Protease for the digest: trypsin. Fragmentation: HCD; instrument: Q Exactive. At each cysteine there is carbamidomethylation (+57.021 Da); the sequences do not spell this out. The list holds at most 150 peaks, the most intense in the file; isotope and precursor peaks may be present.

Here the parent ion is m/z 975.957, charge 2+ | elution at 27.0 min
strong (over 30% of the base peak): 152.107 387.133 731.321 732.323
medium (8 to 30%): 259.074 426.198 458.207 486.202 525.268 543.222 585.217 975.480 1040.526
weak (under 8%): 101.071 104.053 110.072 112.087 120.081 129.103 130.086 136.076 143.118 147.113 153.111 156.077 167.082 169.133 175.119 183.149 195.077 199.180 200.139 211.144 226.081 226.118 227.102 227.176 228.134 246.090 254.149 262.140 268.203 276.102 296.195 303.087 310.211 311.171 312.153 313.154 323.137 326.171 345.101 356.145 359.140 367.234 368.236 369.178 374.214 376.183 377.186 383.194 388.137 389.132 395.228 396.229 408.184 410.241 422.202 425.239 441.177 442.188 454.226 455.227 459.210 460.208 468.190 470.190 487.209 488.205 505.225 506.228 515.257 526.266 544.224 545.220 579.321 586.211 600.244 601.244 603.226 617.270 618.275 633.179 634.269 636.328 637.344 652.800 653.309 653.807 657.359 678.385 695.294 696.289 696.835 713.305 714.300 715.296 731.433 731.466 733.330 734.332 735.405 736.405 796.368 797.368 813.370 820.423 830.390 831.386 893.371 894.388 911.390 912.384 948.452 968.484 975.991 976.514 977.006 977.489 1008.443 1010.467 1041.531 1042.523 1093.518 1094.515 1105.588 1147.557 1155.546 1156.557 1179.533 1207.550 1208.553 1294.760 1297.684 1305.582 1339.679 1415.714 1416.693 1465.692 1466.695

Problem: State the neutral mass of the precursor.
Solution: Computed: 1949.899 Da. Method: (m/z − 1.00728) × 2.

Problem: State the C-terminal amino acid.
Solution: The residue is lysine (K).

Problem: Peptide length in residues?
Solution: The peptide has 17 residues.

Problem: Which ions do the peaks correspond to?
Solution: 147.113 = y1, 262.140 = y2, 376.183 = y3, 505.225 = y4, 634.269 = y5, 731.321 = y6, 830.390 = y7, 1040.526 = y9, 1155.546 = y10, 259.074 = b2, 387.133 = b3, 486.202 = b4, 543.222 = b5, 600.244 = b6, 796.368 = b7, 911.390 = b8, 1008.443 = b9, 129.103 = y1-18, 130.086 = y1-17, 713.305 = y6-18, 714.300 = y6-17, 813.370 = y7-17, 195.077 = b2-64, 323.137 = b3-64, 422.202 = b4-64, 468.190 = b4-18, 894.388 = b16-17^2, 359.140 = a3, 458.207 = a4, 183.149 = internal-PL-28, 200.139 = internal-QV-28, 211.144 = internal-PL, 227.102 = internal-PE, 228.134 = internal-QV, 254.149 = internal-GK[Crotonyl], 276.102 = internal-M[Oxidation]Q, 310.211 = internal-PLV, 311.171 = internal-GGK[Crotonyl], 312.153 = internal-K[Crotonyl]D, 326.171 = internal-DPL, 356.145 = internal-PEE, 369.178 = internal-GK[Crotonyl]D, 410.241 = internal-VGGK[Crotonyl], 425.239 = internal-DPLV, 426.198 = internal-GGK[Crotonyl]D, 470.190 = internal-PEEN, 585.217 = internal-PEEND, 101.071 = immonium Q, 104.053 = immonium M, 313.154 = internal-K[Crotonyl]D isotope, 377.186 = y3 isotope, 388.137 = b3 isotope, 459.210 = a4 isotope, 487.209 = b4 isotope, 506.228 = y4 isotope, 544.224 = b5 isotope, 601.244 = b6 isotope, 732.323 = y6 isotope, 733.330 = y6 2nd isotope, 734.332 = y6 3rd isotope, 797.368 = b7 isotope, 831.386 = y7 isotope, 1041.531 = y9 isotope, 1156.557 = y10 isotope

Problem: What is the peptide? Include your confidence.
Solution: [Gln->pyro-Glu]-QM[Oxidation]QVGGK[Crotonyl]DPLVPEENDK
Chance of being right: 99%

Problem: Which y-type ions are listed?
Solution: y1, y2, y3, y4, y5, y6, y7, y9 and y10.

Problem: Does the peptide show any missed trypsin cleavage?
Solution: The peptide contains none.